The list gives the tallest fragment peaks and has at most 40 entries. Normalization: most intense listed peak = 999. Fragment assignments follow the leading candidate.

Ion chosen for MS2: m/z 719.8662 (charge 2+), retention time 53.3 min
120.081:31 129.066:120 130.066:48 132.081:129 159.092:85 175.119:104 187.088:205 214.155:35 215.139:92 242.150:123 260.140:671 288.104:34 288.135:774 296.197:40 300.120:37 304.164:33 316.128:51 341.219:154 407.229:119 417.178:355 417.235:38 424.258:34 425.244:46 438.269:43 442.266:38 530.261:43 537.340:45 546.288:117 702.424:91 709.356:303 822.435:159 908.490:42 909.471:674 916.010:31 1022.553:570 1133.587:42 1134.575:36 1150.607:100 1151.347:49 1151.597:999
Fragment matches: y1 at 175.119 | y2 at 304.164 | y4 at 546.288 | y5 at 709.356 | y6 at 822.435 | y7 at 909.471 | y8 at 1022.553 | y9 at 1151.597 | b2 at 288.135 | b3 at 417.178 | b4 at 530.261 | y9-H2O at 1133.587 | y9-NH3 at 1134.575 | a2 at 260.140 | int. WE at 316.128 | Imm-W at 159.092
Assignment: TWELSLYELQ(+0.98)R (secure)
Modified residues: deamidation on Q10
Calculated monoisotopic mass: 1437.7140 Da
Error: +2.7 ppm
Share of listed intensity explained: 74%
Bond coverage: 8 of 10
Taxon: Homo sapiens
Precursor neutral mass: 1437.718 Da
Stretches of unproven order: T1-W2, E8-L9

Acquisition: Organism of origin: Homo sapiens. Digestion: trypsin. Precursors were fragmented using HCD.